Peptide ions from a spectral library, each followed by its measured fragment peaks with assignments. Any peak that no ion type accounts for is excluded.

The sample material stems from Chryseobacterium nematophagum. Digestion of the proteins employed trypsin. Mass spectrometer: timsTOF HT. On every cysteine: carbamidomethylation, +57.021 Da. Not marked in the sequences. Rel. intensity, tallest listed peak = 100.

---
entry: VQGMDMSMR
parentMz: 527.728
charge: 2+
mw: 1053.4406
mass_to_charge: [393.195, 524.234, 622.235, 639.261, 770.296, 810.295, 827.322, 937.370, 938.354, 955.383]
rel: [7, 17, 2, 16, 10, 2, 100, 17, 19, 14]
assignment: ["y3", "y4", "y5-NH3", "y5", "y6", "y7-NH3", "y7", "y8-H2O", "y8-NH3", "y8"]
Estimated confidence: firm

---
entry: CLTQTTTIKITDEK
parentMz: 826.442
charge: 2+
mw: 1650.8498
mass_to_charge: [246.130, 274.121, 276.155, 357.160, 375.169, 485.220, 492.231, 586.273, 604.281, 605.312, 689.862, 733.406, 817.423, 829.476, 846.488, 901.439, 947.541, 1048.591, 1149.641, 1277.696, 1360.740, 1378.745, 1488.739, 1491.836]
rel: [15, 19, 19, 10, 25, 15, 56, 15, 33, 26, 23, 20, 46, 16, 16, 10, 36, 51, 54, 26, 31, 100, 17, 42]
assignment: ["a2", "b2", "y2", "b3-H2O", "b3", "b4-H2O", "y4", "b5-H2O", "b5", "y5", "y12²⁺", "y6", "p-H2O²⁺", "y7-NH3", "y7", "b8-H2O", "y8", "y9", "y10", "y11", "y12-H2O", "y12", "b13-NH3", "y13"]
Estimated confidence: firm

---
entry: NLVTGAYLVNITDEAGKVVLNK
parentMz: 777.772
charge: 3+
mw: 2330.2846
mass_to_charge: [228.133, 261.151, 327.204, 329.182, 374.237, 405.213, 428.255, 473.310, 539.285, 691.375, 719.371, 806.964, 815.428, 832.455, 943.529, 957.572, 994.048, 1072.585, 1173.650, 1400.781, 1499.839, 1612.937, 1775.988, 1904.050, 2005.096, 2087.147, 2104.163]
rel: [6, 4, 14, 3, 7, 7, 5, 8, 4, 3, 8, 8, 6, 9, 3, 3, 3, 10, 9, 24, 24, 13, 26, 39, 100, 7, 55]
assignment: ["b2", "y2", "b3", "internal NIT", "y3", "internal GAYL", "b4", "y4", "b6-NH3", "a7", "b7", "y15²⁺", "b8-NH3", "b8", "y18-H2O²⁺", "y9", "y19-H2O²⁺", "y10", "y11", "y13", "y14", "y15", "y16", "y18", "y19", "y20-NH3", "y20"]
Estimated confidence: firm